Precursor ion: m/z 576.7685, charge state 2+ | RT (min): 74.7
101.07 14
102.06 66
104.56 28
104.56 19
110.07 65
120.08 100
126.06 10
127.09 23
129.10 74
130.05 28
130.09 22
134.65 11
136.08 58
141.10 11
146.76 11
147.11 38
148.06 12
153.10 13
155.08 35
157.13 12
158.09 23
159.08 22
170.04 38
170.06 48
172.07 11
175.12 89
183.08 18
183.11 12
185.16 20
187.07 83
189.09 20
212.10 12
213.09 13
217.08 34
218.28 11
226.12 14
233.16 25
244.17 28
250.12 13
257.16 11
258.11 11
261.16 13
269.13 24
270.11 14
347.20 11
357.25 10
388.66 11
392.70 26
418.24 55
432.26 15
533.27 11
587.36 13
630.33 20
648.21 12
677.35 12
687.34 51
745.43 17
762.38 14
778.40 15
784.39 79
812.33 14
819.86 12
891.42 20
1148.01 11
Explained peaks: 175.12 -> y1, 347.20 -> y3, 418.24 -> y4, 533.27 -> y5, 630.33 -> y6, 687.34 -> y7, 784.39 -> y8, 392.70 -> y8^2+, 183.08 -> b2, 158.09 -> y1-NH3, 155.08 -> a2, 212.10 -> a3, 258.11 -> int. AGE, 270.11 -> int. GPD, 101.07 -> Q immonium, 102.06 -> E immonium
Hits:
1) [-17.0265]-QAGEPGPDAATR (99%)
Modified residues: cyclisation to pyroglutamate on the N-terminus | Molecular formula: C47H73N15O19 | Calculated mass: 1151.5207 Da | Mass error: +1.5 ppm | Matched intensity: 32% | Backbone bonds with an ion: 8 of 11 | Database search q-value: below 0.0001 | Taxon: Bordetella bronchiseptica | Residues whose order the peaks leave open: Q1-A2, G3-E4, A10-T11

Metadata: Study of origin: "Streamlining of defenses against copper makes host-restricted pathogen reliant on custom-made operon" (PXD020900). Origin (species): Bordetella bronchiseptica. The sample: material: cells; medium: Stainer-Scholte medium. Digestion protease: trypsin. The instrument used was Q Exactive.